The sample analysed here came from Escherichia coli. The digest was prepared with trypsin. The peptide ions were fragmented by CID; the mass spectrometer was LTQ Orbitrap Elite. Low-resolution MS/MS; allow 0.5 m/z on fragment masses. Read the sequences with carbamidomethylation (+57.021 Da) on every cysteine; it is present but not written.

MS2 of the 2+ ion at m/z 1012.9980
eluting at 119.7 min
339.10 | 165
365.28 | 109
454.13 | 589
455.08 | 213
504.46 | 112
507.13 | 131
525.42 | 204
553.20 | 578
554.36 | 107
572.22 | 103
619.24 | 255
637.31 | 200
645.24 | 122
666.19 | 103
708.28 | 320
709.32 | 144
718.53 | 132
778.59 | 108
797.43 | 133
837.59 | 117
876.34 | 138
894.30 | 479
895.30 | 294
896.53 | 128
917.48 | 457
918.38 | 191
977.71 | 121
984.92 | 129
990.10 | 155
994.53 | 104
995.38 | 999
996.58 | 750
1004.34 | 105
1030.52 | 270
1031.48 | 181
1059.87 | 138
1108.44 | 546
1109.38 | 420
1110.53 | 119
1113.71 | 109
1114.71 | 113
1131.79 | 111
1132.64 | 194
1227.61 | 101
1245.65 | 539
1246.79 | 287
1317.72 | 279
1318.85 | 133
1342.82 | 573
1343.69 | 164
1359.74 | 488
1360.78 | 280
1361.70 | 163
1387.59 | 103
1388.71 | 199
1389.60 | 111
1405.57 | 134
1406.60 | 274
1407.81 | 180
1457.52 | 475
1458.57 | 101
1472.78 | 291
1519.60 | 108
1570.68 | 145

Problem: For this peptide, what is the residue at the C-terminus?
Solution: It is arginine (R).

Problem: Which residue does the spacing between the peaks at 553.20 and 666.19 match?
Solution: Between the peaks lies a gap of 112.99, matching leucine or isoleucine (L/I), for which the residue mass is 113.08.

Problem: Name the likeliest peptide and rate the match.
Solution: {"[Gln->pyro-Glu]-QQVDVINHLTGEAMTETR": "99%"}

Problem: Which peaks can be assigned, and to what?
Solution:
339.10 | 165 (b(3))
365.28 | 109 (n/a)
454.13 | 589 (b(4))
455.08 | 213 (b(4) M+1)
504.46 | 112 (n/a)
507.13 | 131 (n/a)
525.42 | 204 (n/a)
553.20 | 578 (b(5))
554.36 | 107 (b(5) M+1)
572.22 | 103 (n/a)
619.24 | 255 (y(5)-H2O)
637.31 | 200 (y(5))
645.24 | 122 (n/a)
666.19 | 103 (b(6))
708.28 | 320 (y(6))
709.32 | 144 (y(6) M+1)
718.53 | 132 (n/a)
778.59 | 108 (n/a)
797.43 | 133 (n/a)
837.59 | 117 (y(7))
876.34 | 138 (y(8)-H2O)
894.30 | 479 (y(8))
895.30 | 294 (y(8) M+1)
896.53 | 128 (n/a)
917.48 | 457 (b(8))
918.38 | 191 (b(8) M+1)
977.71 | 121 (n/a)
984.92 | 129 (n/a)
990.10 | 155 (n/a)
994.53 | 104 (n/a)
995.38 | 999 (y(9))
996.58 | 750 (y(9) M+1)
1004.34 | 105 (n/a)
1030.52 | 270 (b(9))
1031.48 | 181 (b(9) M+1)
1059.87 | 138 (n/a)
1108.44 | 546 (y(10))
1109.38 | 420 (y(10) M+1)
1110.53 | 119 (n/a)
1113.71 | 109 (b(10)-H2O)
1114.71 | 113 (n/a)
1131.79 | 111 (n/a)
1132.64 | 194 (n/a)
1227.61 | 101 (y(11)-H2O)
1245.65 | 539 (y(11))
1246.79 | 287 (y(11) M+1)
1317.72 | 279 (b(12))
1318.85 | 133 (b(12) M+1)
1342.82 | 573 (n/a)
1343.69 | 164 (n/a)
1359.74 | 488 (y(12))
1360.78 | 280 (y(12) M+1)
1361.70 | 163 (n/a)
1387.59 | 103 (n/a)
1388.71 | 199 (b(13))
1389.60 | 111 (b(13) M+1)
1405.57 | 134 (n/a)
1406.60 | 274 (n/a)
1407.81 | 180 (n/a)
1457.52 | 475 (n/a)
1458.57 | 101 (n/a)
1472.78 | 291 (y(13))
1519.60 | 108 (b(14))
1570.68 | 145 (n/a)

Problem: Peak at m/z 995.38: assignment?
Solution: The ion observed at m/z 995.38 is y(9). It represents the last 9 residues (TGEAMTETR), charge 1+.

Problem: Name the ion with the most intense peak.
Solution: m/z 995.38, ion y(9), the last 9 residues (TGEAMTETR), charge 1+.